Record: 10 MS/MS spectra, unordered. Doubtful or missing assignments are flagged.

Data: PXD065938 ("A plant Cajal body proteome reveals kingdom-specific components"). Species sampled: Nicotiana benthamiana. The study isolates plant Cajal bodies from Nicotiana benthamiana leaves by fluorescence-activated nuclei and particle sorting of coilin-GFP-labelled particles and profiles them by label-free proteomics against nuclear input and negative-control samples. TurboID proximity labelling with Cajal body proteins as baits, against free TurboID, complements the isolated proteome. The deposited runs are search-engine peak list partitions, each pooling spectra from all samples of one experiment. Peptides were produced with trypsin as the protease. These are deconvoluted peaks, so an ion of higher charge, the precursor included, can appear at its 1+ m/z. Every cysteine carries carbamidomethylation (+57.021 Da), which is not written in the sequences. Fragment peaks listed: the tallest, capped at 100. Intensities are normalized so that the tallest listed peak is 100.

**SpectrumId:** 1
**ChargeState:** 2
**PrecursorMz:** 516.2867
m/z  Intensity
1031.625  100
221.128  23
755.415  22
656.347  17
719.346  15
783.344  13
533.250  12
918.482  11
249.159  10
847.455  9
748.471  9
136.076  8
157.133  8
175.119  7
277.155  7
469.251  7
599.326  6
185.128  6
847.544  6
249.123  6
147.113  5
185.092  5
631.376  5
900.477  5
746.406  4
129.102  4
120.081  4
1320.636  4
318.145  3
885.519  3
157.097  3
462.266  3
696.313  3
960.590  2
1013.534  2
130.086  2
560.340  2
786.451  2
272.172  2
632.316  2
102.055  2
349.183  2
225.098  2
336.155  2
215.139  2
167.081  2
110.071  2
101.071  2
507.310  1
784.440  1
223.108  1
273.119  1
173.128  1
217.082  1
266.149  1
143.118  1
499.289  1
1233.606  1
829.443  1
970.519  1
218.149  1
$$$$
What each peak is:
147.11,y1
218.15,y2
560.34,y6
631.38,y7
746.41,y8
847.46,y9
918.48,y10
185.13,b2
129.10,y1-H2O
130.09,y1-NH3
829.44,y9-H2O
900.48,y10-H2O
157.13,a2
Putative peptide: LATDASAALAK (good)
Elemental formula: C44H78N12O16
Calculated mass: 1030.5659 Da
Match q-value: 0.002
Likely also present: LYVGHLSSR, 2+, precursor 516.29. Ions: y1 175.12, b2 277.16, y3 349.18, y4 462.27, y5 599.33, y6 656.35, y7 755.42

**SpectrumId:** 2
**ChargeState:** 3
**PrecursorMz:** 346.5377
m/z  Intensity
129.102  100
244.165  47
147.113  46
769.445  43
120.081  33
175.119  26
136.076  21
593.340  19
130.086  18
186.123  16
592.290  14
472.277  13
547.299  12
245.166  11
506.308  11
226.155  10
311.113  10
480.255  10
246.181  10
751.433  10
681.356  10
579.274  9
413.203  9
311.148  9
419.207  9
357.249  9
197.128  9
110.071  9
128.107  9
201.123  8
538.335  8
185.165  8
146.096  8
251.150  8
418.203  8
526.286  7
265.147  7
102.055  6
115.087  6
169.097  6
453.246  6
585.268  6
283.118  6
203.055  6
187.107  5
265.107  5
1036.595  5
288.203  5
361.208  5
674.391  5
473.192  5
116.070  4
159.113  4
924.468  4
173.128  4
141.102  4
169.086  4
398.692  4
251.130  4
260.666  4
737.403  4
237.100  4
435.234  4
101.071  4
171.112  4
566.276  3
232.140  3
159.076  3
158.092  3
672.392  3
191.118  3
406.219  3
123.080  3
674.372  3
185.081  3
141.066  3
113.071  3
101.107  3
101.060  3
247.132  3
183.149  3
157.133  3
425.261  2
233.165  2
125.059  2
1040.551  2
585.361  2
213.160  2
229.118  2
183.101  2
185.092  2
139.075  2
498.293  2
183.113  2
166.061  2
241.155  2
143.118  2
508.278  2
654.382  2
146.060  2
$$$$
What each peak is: no ion series assigned
Putative peptide: no confident match

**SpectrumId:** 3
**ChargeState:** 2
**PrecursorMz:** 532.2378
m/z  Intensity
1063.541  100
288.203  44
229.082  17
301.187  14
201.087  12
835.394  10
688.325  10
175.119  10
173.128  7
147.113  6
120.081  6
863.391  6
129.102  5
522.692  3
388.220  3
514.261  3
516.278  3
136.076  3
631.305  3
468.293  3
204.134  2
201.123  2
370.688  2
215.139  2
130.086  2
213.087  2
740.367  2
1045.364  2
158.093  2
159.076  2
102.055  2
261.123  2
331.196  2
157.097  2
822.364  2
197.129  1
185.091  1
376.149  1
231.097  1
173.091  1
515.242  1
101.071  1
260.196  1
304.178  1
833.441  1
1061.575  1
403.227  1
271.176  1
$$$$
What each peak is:
147.11,y1
204.13,y2
301.19,y3
388.22,y4
516.28,y6
631.31,y7
688.33,y8
835.39,y9
229.08,b2
376.15,b3
129.10,y1-H2O
130.09,y1-NH3
201.09,a2
120.08,immonium F
Putative peptide: [Delta:H(2)C(2)]-SDFGDGASPGK (good)
Calculated mass: 1062.4618 Da
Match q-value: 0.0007

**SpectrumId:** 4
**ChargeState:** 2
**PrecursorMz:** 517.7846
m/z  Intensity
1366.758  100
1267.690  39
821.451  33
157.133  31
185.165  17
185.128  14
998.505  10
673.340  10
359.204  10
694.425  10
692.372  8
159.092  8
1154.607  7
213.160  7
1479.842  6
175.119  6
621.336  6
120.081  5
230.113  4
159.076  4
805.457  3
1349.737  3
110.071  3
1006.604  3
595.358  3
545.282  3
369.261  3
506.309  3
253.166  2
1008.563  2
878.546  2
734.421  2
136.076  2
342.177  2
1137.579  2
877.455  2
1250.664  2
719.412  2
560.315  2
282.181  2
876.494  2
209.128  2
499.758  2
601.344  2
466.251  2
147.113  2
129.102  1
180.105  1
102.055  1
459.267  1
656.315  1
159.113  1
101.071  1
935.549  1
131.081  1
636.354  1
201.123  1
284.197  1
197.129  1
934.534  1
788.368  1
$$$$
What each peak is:
175.12,y1
621.34,y5
692.37,y6
805.46,y7
876.49,y8
159.08,b2
230.11,b3
131.08,a2
102.06,immonium E
120.08,immonium F
Putative peptide: SAALAGLFER (fair); or TQIAFDIAR (speculative)
The evidence is split between these peptides.

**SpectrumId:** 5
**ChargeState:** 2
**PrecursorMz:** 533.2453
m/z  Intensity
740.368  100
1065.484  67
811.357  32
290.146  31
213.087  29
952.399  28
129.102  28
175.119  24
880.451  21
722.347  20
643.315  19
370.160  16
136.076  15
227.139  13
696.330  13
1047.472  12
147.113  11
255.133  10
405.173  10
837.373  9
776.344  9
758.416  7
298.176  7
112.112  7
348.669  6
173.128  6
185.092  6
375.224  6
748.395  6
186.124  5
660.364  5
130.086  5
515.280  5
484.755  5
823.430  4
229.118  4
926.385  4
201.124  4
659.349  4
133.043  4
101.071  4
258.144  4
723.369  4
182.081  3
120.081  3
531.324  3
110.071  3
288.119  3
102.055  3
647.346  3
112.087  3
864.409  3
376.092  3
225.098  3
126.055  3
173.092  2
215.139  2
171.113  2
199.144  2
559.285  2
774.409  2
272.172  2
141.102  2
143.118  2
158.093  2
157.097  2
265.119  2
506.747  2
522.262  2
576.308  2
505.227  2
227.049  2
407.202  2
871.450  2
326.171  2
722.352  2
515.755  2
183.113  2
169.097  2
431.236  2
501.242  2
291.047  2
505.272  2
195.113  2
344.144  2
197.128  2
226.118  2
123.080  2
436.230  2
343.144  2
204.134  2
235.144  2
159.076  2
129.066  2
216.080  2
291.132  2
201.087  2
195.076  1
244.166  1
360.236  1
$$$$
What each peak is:
175.12,y1
290.15,y2
405.17,y3
696.33,y5
348.67,y5++
811.36,y6
926.39,y7
255.13,b2
370.16,b3
776.34,b6
158.09,y1-NH3
112.11,a1
227.14,a2
1065.48,prec
112.09,immonium R-NH3
136.08,immonium Y
Putative peptide: [Delta:H(2)C(2)]-LDDYKDDR (good)
Calculated mass: 1064.4775 Da
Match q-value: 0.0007

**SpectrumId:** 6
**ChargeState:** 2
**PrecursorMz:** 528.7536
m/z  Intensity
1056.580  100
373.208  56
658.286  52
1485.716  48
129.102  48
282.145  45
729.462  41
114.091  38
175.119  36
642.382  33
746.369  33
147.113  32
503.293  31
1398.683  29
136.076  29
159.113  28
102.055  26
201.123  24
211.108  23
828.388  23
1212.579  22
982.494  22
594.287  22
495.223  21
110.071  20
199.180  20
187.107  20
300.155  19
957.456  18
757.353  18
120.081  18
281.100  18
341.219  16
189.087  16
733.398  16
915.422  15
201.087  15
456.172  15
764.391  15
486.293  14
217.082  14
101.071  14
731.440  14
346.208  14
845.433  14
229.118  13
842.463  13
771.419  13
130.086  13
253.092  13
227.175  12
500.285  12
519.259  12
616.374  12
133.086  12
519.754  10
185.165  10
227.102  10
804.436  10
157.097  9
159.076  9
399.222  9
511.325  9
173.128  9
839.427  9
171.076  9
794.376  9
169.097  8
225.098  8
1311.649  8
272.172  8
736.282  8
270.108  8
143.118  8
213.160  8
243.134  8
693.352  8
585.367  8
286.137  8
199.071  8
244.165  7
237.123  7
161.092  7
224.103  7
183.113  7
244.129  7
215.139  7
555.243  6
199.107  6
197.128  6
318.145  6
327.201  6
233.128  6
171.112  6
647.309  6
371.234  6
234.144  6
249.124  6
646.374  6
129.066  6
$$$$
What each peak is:
147.11,y1
234.14,y2
495.22,y5
658.29,y6
757.35,y7
828.39,y8
915.42,y9
229.12,b2
300.16,b3
399.22,b4
129.10,y1-H2O
130.09,y1-NH3
594.29,y6-CH4SO
693.35,y7-CH4SO
764.39,y8-CH4SO
211.11,b2-H2O
282.15,b3-H2O
114.09,a1
201.12,a2
519.75,prec-H2O++
136.08,immonium Y
Putative peptide: [Acetyl]-VSAVYGGM[Oxidation]SK (good)
Elemental formula: C45H73N11O16S
Calculated mass: 1055.4957 Da
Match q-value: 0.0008

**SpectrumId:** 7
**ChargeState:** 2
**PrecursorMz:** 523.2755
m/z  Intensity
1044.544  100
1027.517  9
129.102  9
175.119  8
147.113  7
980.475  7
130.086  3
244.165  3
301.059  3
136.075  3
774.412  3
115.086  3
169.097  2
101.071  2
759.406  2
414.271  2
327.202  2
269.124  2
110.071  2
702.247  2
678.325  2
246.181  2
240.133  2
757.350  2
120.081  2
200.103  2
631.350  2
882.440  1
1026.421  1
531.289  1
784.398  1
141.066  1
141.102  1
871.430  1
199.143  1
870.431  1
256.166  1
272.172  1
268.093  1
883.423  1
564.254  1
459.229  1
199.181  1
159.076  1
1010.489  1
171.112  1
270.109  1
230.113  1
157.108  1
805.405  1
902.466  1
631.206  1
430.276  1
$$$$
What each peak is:
175.12,y1
430.28,y4
759.41,y7
757.35,b7
870.43,b8
157.11,y1-H2O
871.43,y8-NH3
269.12,b2-NH3
1044.54,prec
Putative peptide: REEAEAALR isolated at M+1 (tentative); or RESPEASLR isolated at M+1 (speculative)
The evidence is split between these peptides.

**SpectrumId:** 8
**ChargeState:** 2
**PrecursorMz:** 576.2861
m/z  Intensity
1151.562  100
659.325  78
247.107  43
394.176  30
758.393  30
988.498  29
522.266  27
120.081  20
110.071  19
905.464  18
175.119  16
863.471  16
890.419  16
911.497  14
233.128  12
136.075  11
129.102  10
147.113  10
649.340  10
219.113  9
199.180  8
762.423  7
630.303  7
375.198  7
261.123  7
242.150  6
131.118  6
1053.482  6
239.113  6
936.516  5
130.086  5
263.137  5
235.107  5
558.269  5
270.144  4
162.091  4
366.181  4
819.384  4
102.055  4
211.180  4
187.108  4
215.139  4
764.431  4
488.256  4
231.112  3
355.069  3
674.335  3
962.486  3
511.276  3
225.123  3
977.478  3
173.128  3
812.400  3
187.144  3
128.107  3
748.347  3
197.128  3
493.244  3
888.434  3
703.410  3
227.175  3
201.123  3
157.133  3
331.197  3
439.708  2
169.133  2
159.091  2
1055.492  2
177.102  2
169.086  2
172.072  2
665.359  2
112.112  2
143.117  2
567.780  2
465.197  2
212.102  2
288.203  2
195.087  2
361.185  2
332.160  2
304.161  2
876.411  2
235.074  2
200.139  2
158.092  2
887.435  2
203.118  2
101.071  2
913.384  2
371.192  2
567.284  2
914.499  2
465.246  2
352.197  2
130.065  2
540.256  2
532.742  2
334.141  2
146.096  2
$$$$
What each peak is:
175.12,y1
304.16,y2
375.20,y3
522.27,y4
659.33,y5
758.39,y6
905.46,y7
962.49,y8
247.11,b2
394.18,b3
493.24,b4
630.30,b5
158.09,y1-NH3
888.43,y7-NH3
162.09,a1
219.11,a2
366.18,a3
465.25,a4
567.28,prec-H2O++
1151.56,prec
102.06,immonium E
110.07,immonium H
120.08,immonium F
136.08,immonium Y
Putative peptide: [Delta:H(2)C(2)]-YGFVHFAER (fair)

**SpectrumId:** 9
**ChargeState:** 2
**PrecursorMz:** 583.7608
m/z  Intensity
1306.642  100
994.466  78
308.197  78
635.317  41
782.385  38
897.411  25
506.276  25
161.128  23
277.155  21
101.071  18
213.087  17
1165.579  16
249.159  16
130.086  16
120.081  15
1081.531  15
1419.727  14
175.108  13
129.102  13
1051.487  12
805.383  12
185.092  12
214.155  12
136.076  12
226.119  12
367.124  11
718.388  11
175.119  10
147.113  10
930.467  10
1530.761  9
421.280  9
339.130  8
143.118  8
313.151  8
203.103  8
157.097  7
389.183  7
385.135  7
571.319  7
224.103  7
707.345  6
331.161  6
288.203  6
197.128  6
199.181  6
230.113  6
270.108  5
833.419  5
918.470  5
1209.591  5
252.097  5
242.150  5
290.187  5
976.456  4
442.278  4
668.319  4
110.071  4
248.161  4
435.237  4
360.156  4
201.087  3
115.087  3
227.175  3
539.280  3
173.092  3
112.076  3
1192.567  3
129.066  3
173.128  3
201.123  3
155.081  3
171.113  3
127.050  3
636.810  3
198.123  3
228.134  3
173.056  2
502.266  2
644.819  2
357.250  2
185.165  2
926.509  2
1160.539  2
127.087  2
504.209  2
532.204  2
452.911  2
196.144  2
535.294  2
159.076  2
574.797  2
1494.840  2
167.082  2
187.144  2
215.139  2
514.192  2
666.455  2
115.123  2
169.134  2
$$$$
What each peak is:
175.12,y1
288.20,y2
435.24,y3
506.28,y4
635.32,y5
782.39,y6
897.41,y7
994.47,y8
1051.49,y9
173.06,b2
270.11,b3
385.14,b4
532.20,b5
442.28,y4-CH4SO
571.32,y5-CH4SO
718.39,y6-CH4SO
833.42,y7-CH4SO
930.47,y8-CH4SO
976.46,y8-H2O
252.10,b3-H2O
367.12,b4-H2O
514.19,b5-H2O
504.21,a5
360.16,int(PDF)
120.08,immonium F
Putative peptide: N[Deamidated]GPDFEAM[Oxidation]IR (firm)
Elemental formula: C49H75N13O18S
Calculated mass: 1165.5074 Da
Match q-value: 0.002

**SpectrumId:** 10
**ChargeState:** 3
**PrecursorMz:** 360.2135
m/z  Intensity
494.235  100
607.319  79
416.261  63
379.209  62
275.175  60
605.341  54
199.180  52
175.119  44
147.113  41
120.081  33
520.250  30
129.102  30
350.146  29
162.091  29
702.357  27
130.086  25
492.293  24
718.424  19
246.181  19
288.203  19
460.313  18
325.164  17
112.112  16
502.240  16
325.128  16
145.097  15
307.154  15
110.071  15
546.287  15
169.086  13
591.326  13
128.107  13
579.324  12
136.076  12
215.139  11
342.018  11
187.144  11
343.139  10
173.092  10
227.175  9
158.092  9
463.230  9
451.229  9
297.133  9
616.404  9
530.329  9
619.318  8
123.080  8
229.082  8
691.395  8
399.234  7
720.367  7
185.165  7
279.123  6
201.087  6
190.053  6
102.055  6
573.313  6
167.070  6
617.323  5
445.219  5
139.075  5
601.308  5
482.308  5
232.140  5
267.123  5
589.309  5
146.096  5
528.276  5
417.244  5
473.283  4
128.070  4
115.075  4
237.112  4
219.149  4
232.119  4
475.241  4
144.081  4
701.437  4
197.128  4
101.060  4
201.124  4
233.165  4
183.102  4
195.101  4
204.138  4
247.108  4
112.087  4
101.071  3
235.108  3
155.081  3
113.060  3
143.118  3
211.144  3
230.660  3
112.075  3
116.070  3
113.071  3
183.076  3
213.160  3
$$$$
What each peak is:
147.11,y1
246.18,y2
460.31,y4
230.66,y4++
616.40,y6
350.15,b3
463.23,b4
232.12,b4++
520.25,b5
619.32,b6
720.37,b7
129.10,y1-H2O
130.09,y1-NH3
445.22,b4-H2O
502.24,b5-H2O
601.31,b6-H2O
702.36,b7-H2O
128.07,a1
591.33,a6
102.06,immonium E
110.07,immonium H
Putative peptide: [Delta:H(2)C(2)]-EGHLGVTLVK (fair)